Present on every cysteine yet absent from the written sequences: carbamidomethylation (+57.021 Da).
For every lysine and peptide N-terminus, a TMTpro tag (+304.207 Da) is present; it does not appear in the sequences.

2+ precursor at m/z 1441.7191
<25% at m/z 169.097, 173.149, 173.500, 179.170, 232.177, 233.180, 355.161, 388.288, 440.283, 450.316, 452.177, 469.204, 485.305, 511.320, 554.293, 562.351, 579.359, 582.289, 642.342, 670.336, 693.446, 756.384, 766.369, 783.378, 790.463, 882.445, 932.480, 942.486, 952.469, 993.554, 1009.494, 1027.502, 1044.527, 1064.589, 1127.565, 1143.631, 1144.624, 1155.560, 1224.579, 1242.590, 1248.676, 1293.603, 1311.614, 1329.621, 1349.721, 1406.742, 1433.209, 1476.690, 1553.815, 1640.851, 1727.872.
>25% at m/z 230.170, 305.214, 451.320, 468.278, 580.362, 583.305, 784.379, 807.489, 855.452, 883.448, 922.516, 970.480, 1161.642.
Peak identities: 451.320 is y1, 580.362 is y2, 693.446 is y3, 807.489 is y4, 922.516 is y5, 993.554 is y6, 1064.589 is y7, 1161.642 is y8, 1248.676 is y9, 1349.721 is y10, 1406.742 is y11, 1553.815 is y12, 1640.851 is y13, 1727.872 is y14, 468.278 is b1, 583.305 is b2, 670.336 is b3, 784.379 is b4, 883.448 is b5, 970.480 is b6, 1027.502 is b7, 1155.560 is b8, 1242.590 is b9, 1329.621 is b10, 1476.690 is b11, 562.351 is y2-H2O, 790.463 is y4-NH3, 1143.631 is y8-H2O, 1144.624 is y8-NH3, 766.369 is b4-H2O, 952.469 is b6-H2O, 1009.494 is b7-H2O, 1224.579 is b9-H2O, 1311.614 is b10-H2O, 440.283 is a1, 642.342 is a3, 756.384 is a4, 855.452 is a5, 942.486 is a6, 1127.565 is a8, 1433.209 is precursor-NH3 2+, 169.097 is int. PA, 355.161 is int. PAAD, 469.204 is int. PAADN, 582.289 is int. PAADNI, 305.214 is tag ion
ID: YDSNVSGQSSFGTSPAADNIEK (99%)
Modifications: only the fixed ones
Formula: C111[13C]14H194N28[15N]4O45
Mass error: +0.3 ppm
Matched intensity: 87%
Cleavages seen: 21 of 21
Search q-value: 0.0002
From protein: OCIA domain-containing protein 1 (Ociad1, Q5XIG4)
Measured neutral mass: 2881.424 Da
Order taken from the database: none

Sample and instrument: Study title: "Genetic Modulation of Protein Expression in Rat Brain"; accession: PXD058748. Organism(s): Rattus norvegicus. Protein digestion was performed with trypsin. Tandem mass spectra were obtained on Orbitrap Fusion by means of HCD fragmentation.